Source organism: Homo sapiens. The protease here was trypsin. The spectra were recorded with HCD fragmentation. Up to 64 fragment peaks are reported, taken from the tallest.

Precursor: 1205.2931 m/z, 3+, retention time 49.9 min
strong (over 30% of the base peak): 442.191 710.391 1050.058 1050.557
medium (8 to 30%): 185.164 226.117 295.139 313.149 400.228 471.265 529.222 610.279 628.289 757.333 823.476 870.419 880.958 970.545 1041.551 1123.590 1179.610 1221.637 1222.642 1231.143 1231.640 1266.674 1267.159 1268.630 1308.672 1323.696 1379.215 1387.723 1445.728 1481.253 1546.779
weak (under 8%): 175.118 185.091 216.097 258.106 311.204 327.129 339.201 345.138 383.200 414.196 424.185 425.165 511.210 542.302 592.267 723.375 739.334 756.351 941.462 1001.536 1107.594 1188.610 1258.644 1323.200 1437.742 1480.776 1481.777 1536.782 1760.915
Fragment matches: 175.118 (y1), 185.091 (internal PS), 185.164 (a2), 216.097 (internal SQ), 226.117 (internal PQ), 258.106 (internal QE), 295.139 (internal PSQ-H2O), 313.149 (internal PSQ), 327.129 (internal SQE-H2O), 339.201 (internal PGAI), 345.138 (internal SQE), 383.200 (y3-NH3), 400.228 (y3), 442.191 (internal PSQE), 471.265 (y4), 529.222 (internal PSQES), 542.302 (y5), 628.289 (internal PSQESV), 710.391 (y7), 723.375 (y14++), 823.476 (y8), 880.958 (y17++), 970.545 (y9), 1001.536 (y20++), 1041.551 (y21-NH3++), 1050.058 (y21++), 1050.557 (y21++ isotope), 1107.594 (y10), 1123.590 (y22++), 1179.610 (y23-NH3++), 1188.610 (b23-NH3++), 1221.637 (y12), 1222.642 (b12-NH3), 1231.640 (y24++), 1258.644 (y25-NH3++), 1267.159 (y25++), 1308.672 (y13), 1323.696 (y26++), 1379.215 (y27-NH3++), 1387.723 (y27++), 1445.728 (y14), 1480.776 (y29++), 1536.782 (b30++), 1546.779 (y15), 1760.915 (y17)
Proposed peptides:
* VIPSQESVQLASQ(+0.98)FPGAITLTHSGGHFIPAAAPQR: 70%
* VIPSQESVQ(+0.98)LASQFPGAITLTHSGGHFIPAAAPQR: 25%
Same sequence; the site is what is uncertain.
Species: Homo sapiens